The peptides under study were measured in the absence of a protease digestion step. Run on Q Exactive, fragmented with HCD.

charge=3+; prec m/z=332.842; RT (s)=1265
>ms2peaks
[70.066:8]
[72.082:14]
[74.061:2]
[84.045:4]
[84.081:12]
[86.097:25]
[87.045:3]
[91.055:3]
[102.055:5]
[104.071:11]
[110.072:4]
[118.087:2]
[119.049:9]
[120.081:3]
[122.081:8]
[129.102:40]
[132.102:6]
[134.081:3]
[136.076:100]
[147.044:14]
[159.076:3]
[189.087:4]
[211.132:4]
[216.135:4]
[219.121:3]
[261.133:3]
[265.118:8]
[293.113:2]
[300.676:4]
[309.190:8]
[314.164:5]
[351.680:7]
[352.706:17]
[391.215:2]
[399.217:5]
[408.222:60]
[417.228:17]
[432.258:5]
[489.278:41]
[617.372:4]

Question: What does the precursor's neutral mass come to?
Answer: That works out to 995.504 Da: (m/z − 1.00728) × 3.

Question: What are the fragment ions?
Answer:
136.076	Imm-Y
408.222	y(8)-H2O(2+)
489.278	y(5)
86.097	Imm-L/I
352.706	y(7)(2+)
417.228	y(8)(2+)
84.081	Imm-K-NH3
265.118	a(2)
309.190	y(6)(2+)
132.102	y(1)
102.055	Imm-E
432.258	y(4)
216.135	internal SK
84.045	Imm-E-H2O
300.676	y(6)-NH3(2+)
617.372	y(6)
293.113	b(2)

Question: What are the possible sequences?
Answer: YESKGSRGL
Estimated probability: 0.99